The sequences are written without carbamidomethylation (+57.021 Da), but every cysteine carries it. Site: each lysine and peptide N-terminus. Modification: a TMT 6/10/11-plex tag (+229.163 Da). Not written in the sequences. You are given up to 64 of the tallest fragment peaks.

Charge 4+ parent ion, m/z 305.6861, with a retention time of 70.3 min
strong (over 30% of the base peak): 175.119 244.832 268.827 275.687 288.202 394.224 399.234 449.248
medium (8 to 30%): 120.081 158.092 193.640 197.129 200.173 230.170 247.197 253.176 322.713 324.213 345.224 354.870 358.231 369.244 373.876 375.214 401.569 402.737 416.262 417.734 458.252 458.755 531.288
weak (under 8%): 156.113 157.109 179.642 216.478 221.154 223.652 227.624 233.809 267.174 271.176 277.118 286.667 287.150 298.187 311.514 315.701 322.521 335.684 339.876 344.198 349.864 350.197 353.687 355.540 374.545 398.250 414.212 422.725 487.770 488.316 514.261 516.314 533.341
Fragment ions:
175.119: y(1)
288.202: y(2)
416.262: y(3)
531.288: y(4)
344.198: y(5)^2
417.734: y(6)^2
193.640: b(1)^2
533.341: b(2)
267.174: b(2)^2
345.224: b(3)^2
402.737: b(4)^2
268.827: b(4)^3
311.514: b(5)^3
157.109: y(1)-H2O
158.092: y(1)-NH3
271.176: y(2)-NH3
398.250: y(3)-H2O
399.234: y(3)-NH3
514.261: y(4)-NH3
335.684: y(5)-NH3^2
516.314: b(2)-NH3
394.224: b(4)-NH3^2
458.252: b(5)-NH3^2
120.081: imm. F
230.170: tag ion
458.755: b(5)-NH3^2 M+1
Leading candidate: RFRDQIR
Confidence: very high, 99%
Modified residues: only the fixed ones; Chemical formula: C50[13C]4H91N18[15N]O13; Theoretical neutral mass: 1218.7148 Da; Backbone bonds with an ion: 6 of 6; From protein: Basement membrane-specific heparan sulfate proteoglycan core protein (HSPG2, P98160); Location: 535-541; Taxon: Homo sapiens; Neutral mass: 1218.715 Da

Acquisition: The sample was prepared from Homo sapiens. Sample details: material: lung tissue; clinical group: never-smoker lung adenocarcinoma without EGFR or ALK alteration; extract: tryptic peptides, high-pH reversed-phase fraction, global proteome; fraction: 19. Enzyme: trypsin. Data were collected with HCD fragmentation on Q Exactive.